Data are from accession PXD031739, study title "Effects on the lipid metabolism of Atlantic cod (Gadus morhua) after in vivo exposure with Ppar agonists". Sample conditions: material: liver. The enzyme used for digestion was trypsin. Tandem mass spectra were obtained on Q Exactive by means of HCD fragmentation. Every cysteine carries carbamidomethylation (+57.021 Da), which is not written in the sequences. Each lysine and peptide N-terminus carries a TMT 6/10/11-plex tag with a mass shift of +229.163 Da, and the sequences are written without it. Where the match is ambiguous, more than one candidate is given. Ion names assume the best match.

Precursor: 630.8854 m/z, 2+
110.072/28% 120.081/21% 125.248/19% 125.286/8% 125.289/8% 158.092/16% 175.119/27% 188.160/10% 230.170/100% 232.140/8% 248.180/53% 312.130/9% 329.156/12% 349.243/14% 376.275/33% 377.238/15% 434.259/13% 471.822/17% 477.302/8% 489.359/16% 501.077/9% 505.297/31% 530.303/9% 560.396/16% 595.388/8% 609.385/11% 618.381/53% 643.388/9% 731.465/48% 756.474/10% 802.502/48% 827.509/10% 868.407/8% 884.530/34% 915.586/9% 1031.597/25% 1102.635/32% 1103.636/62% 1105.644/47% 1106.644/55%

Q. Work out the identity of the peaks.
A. y1 175.12, y2 232.14, y5 530.30, y6 643.39, y7 756.47, y8 827.51, y9 884.53, b1 377.24, b2 434.26, b3 505.30, b4 618.38, b5 731.47, b6 802.50, b7 915.59, y1-17 158.09, y3-17 329.16, a1 349.24, a3 477.30, Imm-F 120.08, intact tag 230.17

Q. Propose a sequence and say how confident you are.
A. FGALLALNGR
Chance of being right: 0.99
Alternative assignments: -

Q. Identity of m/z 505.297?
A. m/z 505.297 is assigned as b3, that is, the first 3 residues (FGA), charge 1+.

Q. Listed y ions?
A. y1, y2, y5, y6, y7, y8 and y9.

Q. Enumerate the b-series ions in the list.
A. b1, b2, b3, b4, b5, b6 and b7.